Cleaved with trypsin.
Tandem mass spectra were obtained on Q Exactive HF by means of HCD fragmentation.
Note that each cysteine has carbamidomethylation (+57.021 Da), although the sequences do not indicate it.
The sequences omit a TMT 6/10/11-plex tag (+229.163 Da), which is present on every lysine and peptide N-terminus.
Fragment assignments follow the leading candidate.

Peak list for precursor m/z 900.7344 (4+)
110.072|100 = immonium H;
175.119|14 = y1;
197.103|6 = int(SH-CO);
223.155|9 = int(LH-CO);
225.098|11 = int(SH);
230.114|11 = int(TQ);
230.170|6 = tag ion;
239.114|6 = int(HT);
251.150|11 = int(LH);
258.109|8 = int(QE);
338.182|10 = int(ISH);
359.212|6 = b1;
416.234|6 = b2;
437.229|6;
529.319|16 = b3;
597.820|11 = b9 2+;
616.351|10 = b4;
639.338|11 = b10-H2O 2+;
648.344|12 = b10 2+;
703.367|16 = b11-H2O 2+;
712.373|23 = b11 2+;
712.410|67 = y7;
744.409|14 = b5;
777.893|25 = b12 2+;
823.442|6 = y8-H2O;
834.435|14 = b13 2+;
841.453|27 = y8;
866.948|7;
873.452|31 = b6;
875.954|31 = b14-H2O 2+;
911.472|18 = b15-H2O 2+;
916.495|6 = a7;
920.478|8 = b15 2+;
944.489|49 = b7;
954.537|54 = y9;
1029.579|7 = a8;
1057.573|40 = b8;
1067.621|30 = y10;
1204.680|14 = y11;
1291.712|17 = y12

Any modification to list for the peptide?
Negative.

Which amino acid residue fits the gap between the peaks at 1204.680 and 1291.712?
The two peaks differ by 87.032; this matches serine (S), residue mass 87.032.

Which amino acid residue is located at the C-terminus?
Residue: arginine (R).

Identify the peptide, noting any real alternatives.
1. EGISQEALHTQMLTAVQEISHLIEPLANAAR | 99%